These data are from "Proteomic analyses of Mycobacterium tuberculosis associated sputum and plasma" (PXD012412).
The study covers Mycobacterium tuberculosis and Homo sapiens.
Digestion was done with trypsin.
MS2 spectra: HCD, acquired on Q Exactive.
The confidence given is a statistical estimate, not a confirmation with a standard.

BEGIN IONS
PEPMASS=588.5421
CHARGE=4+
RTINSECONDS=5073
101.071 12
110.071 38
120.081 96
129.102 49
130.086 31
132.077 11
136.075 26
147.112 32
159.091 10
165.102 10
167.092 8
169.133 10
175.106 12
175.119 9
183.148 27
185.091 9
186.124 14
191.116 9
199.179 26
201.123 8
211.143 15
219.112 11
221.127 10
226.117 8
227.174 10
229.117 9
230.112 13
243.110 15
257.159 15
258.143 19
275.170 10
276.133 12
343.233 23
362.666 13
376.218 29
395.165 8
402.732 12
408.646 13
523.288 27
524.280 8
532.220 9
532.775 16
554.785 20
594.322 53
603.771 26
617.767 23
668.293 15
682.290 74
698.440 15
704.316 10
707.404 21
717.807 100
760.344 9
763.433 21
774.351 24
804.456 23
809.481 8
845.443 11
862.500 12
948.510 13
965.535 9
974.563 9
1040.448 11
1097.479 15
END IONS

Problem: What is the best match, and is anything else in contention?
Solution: KGETFSC[+57.0215]MVGHEALPLAFTQK - 99%

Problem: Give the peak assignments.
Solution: 147.112 = y1 +K, 275.170 = y2 +Q, 376.218 = y3 +T, 523.288 = y4 +F, 594.322 = y5 +A, 707.404 = y6 +L, 804.456 = y7 +P, 402.732 = y7^2, 186.124 = b2 +KG, 1040.448 = b9, 1097.479 = b10 +G, 617.767 = b11^2 +H, 682.290 = b12^2 +E, 717.807 = b13^2 +A, 774.351 = b14^2 +L, 129.102 = y1-18, 130.086 = y1-17, 257.159 = y2-18, 258.143 = y2-17, 183.148 = int LP-28, 191.116 = int AF-28, 211.143 = int LP, 219.112 = int AF, 230.112 = int TQ, 395.165 = int GHEA, 101.071 = imm. Q, 110.071 = imm. H, 120.081 = imm. F

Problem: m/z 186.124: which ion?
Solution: What appears at m/z 186.124 is b2, namely the first 2 residues (KG), charge 1+.